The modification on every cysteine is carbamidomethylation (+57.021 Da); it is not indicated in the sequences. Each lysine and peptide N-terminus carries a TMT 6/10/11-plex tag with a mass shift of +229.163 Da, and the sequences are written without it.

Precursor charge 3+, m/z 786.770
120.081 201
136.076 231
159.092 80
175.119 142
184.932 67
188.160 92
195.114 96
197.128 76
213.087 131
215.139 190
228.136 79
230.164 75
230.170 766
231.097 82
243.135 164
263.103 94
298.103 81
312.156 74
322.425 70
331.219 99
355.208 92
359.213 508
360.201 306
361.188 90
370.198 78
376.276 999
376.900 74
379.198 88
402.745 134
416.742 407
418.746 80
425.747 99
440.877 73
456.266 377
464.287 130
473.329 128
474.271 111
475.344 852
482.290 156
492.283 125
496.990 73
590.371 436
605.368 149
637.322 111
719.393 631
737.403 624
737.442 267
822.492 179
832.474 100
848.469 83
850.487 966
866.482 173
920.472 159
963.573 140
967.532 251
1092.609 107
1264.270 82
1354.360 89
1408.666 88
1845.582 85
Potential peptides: {"EPPPSLLEADLTEFDVK": 0.99}
Modifications: only the fixed ones
Monoisotopic mass: 2357.2772 Da
Share of listed intensity explained: 71%
Bonds covered: 12 of 16
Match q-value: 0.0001
Measured neutral mass: 2357.288 Da
Stretches of unproven order: P3-S5, A9-L11
Ions assigned: y1 = 376.28 | y2 = 475.34 | y3 = 590.37 | y4 = 737.44 | y5 = 866.48 | y6 = 967.53 | b1 = 359.21 | b2 = 456.27 | b5 = 737.40 | b6 = 850.49 | b7 = 963.57 | b8 = 1092.61 | y5-H2O = 848.47 | b5-H2O = 719.39 | b6-H2O = 832.47 | a1 = 331.22 | a6 = 822.49 | int(PP) = 195.11 | int(LT-H2O) = 197.13 | int(TE-H2O) = 213.09 | int(LT) = 215.14 | int(TE) = 231.10 | int(LE) = 243.14 | int(FD) = 263.10 | int(PPPS) = 379.20 | int(PPPSL) = 492.28 | int(PPPSLL) = 605.37 | Imm-F = 120.08 | whole tag = 230.17

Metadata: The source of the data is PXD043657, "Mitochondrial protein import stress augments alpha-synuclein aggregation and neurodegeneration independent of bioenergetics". Sample: Mus musculus. Sample details: material: spinal cord, Triton X-100 insoluble fraction; extract: 0.5% Triton X-100 insoluble fraction. The sample was digested using trypsin. Measured on Orbitrap Fusion Lumos.